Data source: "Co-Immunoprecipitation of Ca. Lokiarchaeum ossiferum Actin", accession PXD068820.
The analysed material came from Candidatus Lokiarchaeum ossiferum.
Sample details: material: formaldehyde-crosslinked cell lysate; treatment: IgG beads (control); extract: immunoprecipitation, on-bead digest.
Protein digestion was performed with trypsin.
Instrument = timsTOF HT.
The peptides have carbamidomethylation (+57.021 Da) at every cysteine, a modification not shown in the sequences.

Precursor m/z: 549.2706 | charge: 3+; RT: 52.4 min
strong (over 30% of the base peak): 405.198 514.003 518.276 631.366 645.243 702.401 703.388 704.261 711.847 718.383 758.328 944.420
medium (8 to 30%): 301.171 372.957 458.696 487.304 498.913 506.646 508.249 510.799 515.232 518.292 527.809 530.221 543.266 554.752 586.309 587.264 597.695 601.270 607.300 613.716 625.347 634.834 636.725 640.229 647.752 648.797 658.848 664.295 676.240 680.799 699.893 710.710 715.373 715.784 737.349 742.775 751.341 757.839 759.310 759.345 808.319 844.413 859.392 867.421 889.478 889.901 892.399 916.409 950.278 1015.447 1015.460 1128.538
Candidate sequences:
#1 EERDDLWAIIEEK, 99%
Calculated mass: 1644.7995 Da
Precursor mass error: -5.8 ppm
Intensity explained: 32%
Bond coverage: 7 of 12
Protein: Uncharacterized protein (NEF87_004038, A0ABY6HW53)
Protein's organism: Candidatus Lokiarchaeum
Peak labels:
m/z 405.198: y3 +EEK
m/z 518.276: y4 +I
m/z 631.366: y5 +I
m/z 702.401: y6 +A
m/z 530.221: b4
m/z 645.243: b5 +D
m/z 758.328: b6 +L
m/z 944.420: b7 +W
m/z 1015.447: b8 +A
m/z 1128.538: b9 +I
m/z 607.300: y10-H2O++
m/z 916.409: a7
m/z 543.266: precursor-H2O+++